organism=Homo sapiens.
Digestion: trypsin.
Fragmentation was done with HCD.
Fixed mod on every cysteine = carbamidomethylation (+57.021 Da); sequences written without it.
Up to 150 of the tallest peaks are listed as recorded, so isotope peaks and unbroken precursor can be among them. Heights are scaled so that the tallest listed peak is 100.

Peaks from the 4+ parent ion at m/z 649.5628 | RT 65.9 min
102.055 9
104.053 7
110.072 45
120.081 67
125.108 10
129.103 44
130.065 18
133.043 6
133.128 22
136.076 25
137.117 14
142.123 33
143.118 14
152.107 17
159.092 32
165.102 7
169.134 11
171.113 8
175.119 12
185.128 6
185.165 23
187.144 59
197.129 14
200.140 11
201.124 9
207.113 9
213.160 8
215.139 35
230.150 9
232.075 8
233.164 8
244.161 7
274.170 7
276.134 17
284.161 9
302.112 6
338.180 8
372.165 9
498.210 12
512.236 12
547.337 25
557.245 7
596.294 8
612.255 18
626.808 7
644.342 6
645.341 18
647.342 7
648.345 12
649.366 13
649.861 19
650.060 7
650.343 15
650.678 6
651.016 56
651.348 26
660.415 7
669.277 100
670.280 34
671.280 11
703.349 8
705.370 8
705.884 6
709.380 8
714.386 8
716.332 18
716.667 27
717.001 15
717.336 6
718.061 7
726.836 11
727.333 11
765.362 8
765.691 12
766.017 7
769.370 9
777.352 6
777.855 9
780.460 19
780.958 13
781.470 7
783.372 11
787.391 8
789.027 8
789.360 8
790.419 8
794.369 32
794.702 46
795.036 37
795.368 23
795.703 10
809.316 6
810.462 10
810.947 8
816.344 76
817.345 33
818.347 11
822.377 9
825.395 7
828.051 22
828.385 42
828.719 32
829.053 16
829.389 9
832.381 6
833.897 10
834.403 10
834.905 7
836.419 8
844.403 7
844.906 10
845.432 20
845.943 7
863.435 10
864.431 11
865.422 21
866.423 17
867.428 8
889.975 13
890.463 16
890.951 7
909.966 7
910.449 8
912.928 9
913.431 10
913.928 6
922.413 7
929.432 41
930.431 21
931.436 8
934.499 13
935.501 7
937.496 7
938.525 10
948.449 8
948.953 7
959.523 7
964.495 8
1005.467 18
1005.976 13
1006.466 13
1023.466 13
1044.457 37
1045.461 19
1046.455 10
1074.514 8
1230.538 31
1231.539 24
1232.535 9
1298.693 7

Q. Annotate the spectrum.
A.
- 110.072: immonium H
- 120.081: immonium F
- 133.043: immonium C(cam)
- 136.076: immonium Y
- 159.092: immonium W
- 175.119: y1
- 187.144: a2
- 197.129: b2-H2O
- 215.139: b2
- 230.150: internal-TK
- 284.161: b3-H2O
- 302.112: internal-WD
- 338.180: y2
- 372.165: internal-SFH
- 498.210: y3
- 512.236: b9++
- 612.255: y4
- 669.277: y5
- 670.280: y5 isotope
- 671.280: y5 2nd isotope
- 716.332: y17+++
- 716.667: y17+++ isotope
- 717.001: y17+++ 2nd isotope
- 717.336: y17+++ 3rd isotope
- 765.362: y18+++
- 765.691: y18+++ isotope
- 794.369: y19+++
- 794.702: y19+++ isotope
- 795.036: y19+++ 2nd isotope
- 795.368: y19+++ 3rd isotope
- 816.344: y6
- 817.345: y6 isotope
- 818.347: y6 2nd isotope
- 825.395: b14-NH3++
- 828.051: y20+++
- 828.385: y20+++ isotope
- 828.719: y20+++ 2nd isotope
- 829.053: y20+++ 3rd isotope
- 833.897: b14++
- 834.403: b14++ isotope
- 834.905: b14++ 2nd isotope
- 844.403: y13++
- 844.906: y13++ isotope
- 912.928: y14++
- 913.431: y14++ isotope
- 913.928: y14++ 2nd isotope
- 929.432: y7
- 930.431: y7 isotope
- 931.436: y7 2nd isotope
- 948.449: y15++
- 948.953: y15++ isotope
- 1005.467: y16++
- 1005.976: y16++ isotope
- 1023.466: b9
- 1044.457: y8
- 1045.461: y8 isotope
- 1230.538: y9
- 1231.539: y9 isotope
- 1232.535: y9 2nd isotope

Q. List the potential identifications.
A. LTSFHNAHDLTKWDLFGNCYR [99%]

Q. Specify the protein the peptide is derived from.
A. Cohesin subunit SA-1 (STAG1, Q8WVM7), residues 698 to 718.

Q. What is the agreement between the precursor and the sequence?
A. Expected m/z 649.5604; deviation +3.7 ppm.

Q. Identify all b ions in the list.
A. b2, b9 and b14.

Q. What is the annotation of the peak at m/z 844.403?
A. m/z 844.403 is due to y13++, that is, the last 13 residues (DLTKWDLFGNCYR), charge 2+.